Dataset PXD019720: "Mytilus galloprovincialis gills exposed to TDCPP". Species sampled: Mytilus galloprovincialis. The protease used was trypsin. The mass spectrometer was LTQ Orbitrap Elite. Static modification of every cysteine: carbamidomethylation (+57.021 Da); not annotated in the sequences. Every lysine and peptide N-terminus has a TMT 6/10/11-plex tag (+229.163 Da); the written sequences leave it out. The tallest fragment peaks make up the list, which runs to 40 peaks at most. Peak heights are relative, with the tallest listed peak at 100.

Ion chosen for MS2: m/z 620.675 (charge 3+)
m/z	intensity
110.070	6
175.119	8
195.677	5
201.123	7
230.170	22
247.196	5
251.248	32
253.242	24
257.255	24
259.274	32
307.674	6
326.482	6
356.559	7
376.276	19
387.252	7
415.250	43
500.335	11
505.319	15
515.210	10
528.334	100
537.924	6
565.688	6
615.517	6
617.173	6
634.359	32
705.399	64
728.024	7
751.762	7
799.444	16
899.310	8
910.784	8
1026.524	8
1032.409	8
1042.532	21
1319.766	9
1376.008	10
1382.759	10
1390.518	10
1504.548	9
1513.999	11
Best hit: NALPSSQDIAEEK (confidence 0.99)
Mods: only the fixed ones
Molecular formula: C74[13C]8H136N18[15N]2O28
Explained intensity: 55%
Cleavages seen: 8 of 12
Precursor neutral mass: 1859.003 Da
Residues whose order the peaks leave open: N1-A2, P4-S6, Q7-D8
Peak labels:
376.276	y1
505.319	y2
634.359	y3
705.399	y4
415.250	b2
528.334	b3
799.444	b6
1042.532	b8
387.252	a2
500.335	a3
515.210	internal PSSQD
230.170	whole tag